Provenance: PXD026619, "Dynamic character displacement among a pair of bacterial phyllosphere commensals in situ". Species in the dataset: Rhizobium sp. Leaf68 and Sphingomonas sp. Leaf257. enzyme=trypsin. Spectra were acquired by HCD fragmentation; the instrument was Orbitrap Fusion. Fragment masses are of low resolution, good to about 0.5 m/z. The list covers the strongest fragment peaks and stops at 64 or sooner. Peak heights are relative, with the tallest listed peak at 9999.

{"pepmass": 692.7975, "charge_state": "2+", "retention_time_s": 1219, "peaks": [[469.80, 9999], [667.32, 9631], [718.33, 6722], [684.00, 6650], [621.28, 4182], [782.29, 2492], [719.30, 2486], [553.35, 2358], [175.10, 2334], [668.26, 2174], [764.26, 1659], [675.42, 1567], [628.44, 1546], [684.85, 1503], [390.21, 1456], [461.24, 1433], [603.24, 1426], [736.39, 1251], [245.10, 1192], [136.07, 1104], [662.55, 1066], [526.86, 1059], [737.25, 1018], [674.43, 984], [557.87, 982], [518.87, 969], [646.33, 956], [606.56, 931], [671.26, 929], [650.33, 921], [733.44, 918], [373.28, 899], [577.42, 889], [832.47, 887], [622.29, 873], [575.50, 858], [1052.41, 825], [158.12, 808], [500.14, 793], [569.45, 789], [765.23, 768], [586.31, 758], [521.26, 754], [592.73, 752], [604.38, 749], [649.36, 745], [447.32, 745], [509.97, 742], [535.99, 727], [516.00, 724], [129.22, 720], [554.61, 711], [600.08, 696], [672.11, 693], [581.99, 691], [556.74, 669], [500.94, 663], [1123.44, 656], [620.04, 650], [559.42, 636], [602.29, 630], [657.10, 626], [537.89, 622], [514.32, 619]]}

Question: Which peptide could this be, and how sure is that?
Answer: (-17.03)-QGYDRDNYGASR (99%)

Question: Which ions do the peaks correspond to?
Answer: 136.07 imm(Y); 158.12 y1-NH3; 175.10 y1; 245.10 y2-NH3; 373.28 y4-NH3; 390.21 y4; 447.32 b4; 469.80 y8++; 526.86 b9++; 553.35 y5; 586.31 b5-NH3; 603.24 b5; 604.38 b5 isotope; 628.44 y11-H2O++; 649.36 y6-H2O; 650.33 y6-NH3; 667.32 y6; 668.26 y6 isotope; 684.00 p-H2O++; 718.33 b6; 719.30 b6 isotope; 782.29 y7; 832.47 b7; 1052.41 b9; 1123.44 b10

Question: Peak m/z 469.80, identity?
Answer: The identity of the m/z 469.80 peak is y8++: the last 8 residues (RDNYGASR), charge 2+.

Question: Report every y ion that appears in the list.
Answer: y1, y4, y5, y6, y7 and y8.

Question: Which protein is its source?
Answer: DUF2171 domain-containing protein (N4G62_07690, A0ABU5LPN5, Sphingomonas sanguinis), residues 75 to 86.